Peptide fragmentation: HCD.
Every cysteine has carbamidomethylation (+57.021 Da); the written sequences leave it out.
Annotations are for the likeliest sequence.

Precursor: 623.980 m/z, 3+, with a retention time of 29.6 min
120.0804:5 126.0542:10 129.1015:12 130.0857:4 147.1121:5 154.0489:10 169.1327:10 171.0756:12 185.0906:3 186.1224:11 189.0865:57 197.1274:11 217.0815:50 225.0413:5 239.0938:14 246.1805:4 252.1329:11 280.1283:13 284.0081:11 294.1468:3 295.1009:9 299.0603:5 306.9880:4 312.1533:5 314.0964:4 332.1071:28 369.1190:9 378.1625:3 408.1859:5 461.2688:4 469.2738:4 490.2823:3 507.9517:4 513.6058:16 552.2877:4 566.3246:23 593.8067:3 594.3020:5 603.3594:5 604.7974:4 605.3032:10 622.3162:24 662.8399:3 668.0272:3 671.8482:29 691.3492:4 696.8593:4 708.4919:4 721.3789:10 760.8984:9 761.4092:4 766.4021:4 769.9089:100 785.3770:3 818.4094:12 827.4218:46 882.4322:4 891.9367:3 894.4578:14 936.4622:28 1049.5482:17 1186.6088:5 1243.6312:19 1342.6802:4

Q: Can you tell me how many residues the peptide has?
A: 18 residues.

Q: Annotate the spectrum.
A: y1 = 147.1121, y4 = 461.2688, y6 = 691.3492, y9 = 936.4622, y10 = 1049.5482, y11 = 1186.6088, y11(2+) = 593.8067, y12 = 1243.6312, y12(2+) = 622.3162, y13 = 1342.6802, y13(2+) = 671.8482, y14(2+) = 721.3789, y15(2+) = 769.9089, y15(3+) = 513.6058, y16(2+) = 827.4218, y17(2+) = 891.9367, b2 = 217.0815, b3 = 332.1071, y1-H2O = 129.1015, y1-NH3 = 130.0857, y13-H2O(2+) = 662.8399, y15-H2O(2+) = 760.8984, y15-NH3(2+) = 761.4092, y16-H2O(2+) = 818.4094, b3-H2O = 314.0964, a2 = 189.0865, int. PV-CO = 169.1327, int. GK = 186.1224, int. PV = 197.1274, int. DPV = 312.1533, int. PVVGHL = 603.3594

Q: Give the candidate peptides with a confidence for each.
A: SEDPVVGHLGTSTEEGKK (99%)